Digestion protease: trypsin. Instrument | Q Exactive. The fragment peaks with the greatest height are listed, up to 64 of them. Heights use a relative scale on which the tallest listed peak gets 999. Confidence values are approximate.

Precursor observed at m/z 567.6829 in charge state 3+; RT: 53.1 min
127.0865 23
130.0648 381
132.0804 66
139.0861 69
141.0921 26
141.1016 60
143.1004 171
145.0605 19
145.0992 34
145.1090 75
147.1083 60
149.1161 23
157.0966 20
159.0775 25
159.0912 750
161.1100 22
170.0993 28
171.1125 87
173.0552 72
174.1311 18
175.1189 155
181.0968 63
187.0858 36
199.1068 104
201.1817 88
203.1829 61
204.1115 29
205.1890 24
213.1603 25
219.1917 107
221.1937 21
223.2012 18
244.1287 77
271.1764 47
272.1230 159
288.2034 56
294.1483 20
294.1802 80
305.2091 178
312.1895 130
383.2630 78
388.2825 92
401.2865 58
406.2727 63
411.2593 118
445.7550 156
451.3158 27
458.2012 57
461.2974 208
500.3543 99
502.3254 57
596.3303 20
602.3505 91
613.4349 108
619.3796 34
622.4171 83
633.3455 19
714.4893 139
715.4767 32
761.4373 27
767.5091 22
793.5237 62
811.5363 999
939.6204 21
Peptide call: DGVWK(itraq8)PTLVILR (secure, 99%)
PTMs: an iTRAQ 8-plex tag on K5 | Elemental formula: C73[13C]7H133N20[15N]O19 | Calculated monoisotopic mass: 1700.0292 Da | Error: -1.4 ppm | Backbone bonds with an ion: 10 of 11 | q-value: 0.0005 | Neutral mass: 1700.027 Da
Fragment ions:
811.5363,y7
159.0912,immonium W
305.2091,whole tag
272.1230,b3
445.7550,b5++
175.1189,y1
714.4893,y6
312.1895,internal PTL
411.2593,internal PTLV
613.4349,y5
199.1068,internal PT
500.3543,y4
171.1125,internal PT-CO
622.4171,y8++
294.1802,internal PTL-H2O
244.1287,a3
173.0552,b2
181.0968,internal PT-H2O
406.2727,y7++
401.2865,y3
458.2012,b4
288.2034,y2
271.1764,y2-NH3
213.1603,internal LV
157.0966,internal GV
145.0605,a2